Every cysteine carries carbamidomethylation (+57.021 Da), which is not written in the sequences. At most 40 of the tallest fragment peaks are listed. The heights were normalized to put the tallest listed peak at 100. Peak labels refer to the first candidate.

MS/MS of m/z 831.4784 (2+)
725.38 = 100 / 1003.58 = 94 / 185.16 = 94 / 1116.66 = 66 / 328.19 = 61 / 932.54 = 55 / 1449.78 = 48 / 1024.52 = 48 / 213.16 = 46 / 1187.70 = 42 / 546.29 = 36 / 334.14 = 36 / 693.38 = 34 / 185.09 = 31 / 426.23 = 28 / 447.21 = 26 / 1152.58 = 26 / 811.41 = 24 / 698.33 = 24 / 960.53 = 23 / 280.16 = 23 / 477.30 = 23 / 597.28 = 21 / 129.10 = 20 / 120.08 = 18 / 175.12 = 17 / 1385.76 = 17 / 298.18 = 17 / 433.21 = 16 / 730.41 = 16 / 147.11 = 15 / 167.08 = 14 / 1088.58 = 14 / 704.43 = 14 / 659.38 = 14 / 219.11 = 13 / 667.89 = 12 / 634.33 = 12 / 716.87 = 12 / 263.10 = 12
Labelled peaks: 120.08 immonium F; 129.10 y_1-H2O; 147.11 y_1; 185.16 a_2; 213.16 b_2; 219.11 internal FA; 263.10 internal DF; 328.19 b_3; 334.14 internal DFA; 477.30 y_4; 546.29 b_5; 659.38 b_6; 667.89 y_12++; 704.43 y_6; 730.41 b_7; 932.54 y_8; 1003.58 y_9; 1116.66 y_10; 1187.70 y_11; 1449.78 y_13
Ranking:
1) VLDFALAVEQVTTKK (almost certain)
Modifications: none | Calculated mass: 1660.9400 Da | Precursor mass error: +1.4 ppm | Explained intensity: 58% | Backbone bonds with an ion: 9 of 14 | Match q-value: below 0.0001 | Source protein: ATP-citrate synthase (Esi_0175_0014, D7FN48) | Neutral mass: 1660.942 Da

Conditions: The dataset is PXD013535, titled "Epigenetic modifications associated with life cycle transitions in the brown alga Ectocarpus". Species: Ectocarpus siliculosus. The sample: strain: Ec32; material: histones from isolated nuclei; extract: acid-extracted histones, SDS-PAGE gel band, protease digest. Protease for the digest: trypsin. Recorded with HCD fragmentation (instrument: Q Exactive HF-X).